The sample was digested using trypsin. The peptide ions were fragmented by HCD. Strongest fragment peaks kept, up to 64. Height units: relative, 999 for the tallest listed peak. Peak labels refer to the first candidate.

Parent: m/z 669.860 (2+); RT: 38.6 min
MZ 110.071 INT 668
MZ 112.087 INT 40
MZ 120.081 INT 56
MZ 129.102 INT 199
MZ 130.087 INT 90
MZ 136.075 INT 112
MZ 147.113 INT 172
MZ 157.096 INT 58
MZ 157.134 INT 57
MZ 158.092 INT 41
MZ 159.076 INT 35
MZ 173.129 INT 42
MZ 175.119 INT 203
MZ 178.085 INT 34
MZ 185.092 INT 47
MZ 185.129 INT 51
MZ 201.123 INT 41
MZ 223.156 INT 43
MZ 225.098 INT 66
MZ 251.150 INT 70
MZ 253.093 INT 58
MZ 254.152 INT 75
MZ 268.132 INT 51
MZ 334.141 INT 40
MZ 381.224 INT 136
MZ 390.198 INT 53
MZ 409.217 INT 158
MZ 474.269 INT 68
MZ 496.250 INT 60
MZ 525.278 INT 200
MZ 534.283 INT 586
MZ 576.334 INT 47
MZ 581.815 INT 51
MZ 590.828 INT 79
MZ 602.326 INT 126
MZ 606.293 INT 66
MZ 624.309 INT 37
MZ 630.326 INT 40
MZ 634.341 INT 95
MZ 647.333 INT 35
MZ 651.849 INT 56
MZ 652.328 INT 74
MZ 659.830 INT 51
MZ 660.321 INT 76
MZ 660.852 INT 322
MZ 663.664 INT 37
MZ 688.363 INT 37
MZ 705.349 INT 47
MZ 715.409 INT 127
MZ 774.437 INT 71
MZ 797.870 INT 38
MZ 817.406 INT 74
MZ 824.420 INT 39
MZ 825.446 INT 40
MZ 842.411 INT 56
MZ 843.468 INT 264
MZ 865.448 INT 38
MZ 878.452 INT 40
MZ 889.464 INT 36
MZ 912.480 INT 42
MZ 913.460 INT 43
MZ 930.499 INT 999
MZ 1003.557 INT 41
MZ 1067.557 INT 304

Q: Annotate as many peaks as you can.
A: {"imm(H)": 110.071, "imm(R-NH3)": 112.087, "y1-NH3": 158.092, "b2": 159.076, "internal SI-CO": 173.129, "y1": 175.119, "internal SI": 201.123, "internal IH-CO": 223.156, "internal HS": 225.098, "internal IH": 251.150, "b3-H2O": 254.152, "a4": 381.224, "b4": 409.217, "y4": 474.269, "b5": 496.250, "y9-H2O 2+": 525.278, "y9 2+": 534.283, "y10-H2O 2+": 581.815, "y10 2+": 590.828, "y5": 602.326, "b6-H2O": 606.293, "b6": 624.309, "y11 2+": 634.341, "precursor-H2O 2+": 660.852, "y6": 715.409, "y7": 843.468, "b8": 865.448, "y8-H2O": 912.480, "y8": 930.499, "y9": 1067.557}

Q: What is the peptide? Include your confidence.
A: {"ASIHSQLQGLER": "confident, 99%"}

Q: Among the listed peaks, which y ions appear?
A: y1, y4, y5, y6, y7, y8, y9, y10 and y11.

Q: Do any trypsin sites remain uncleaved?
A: The peptide contains none.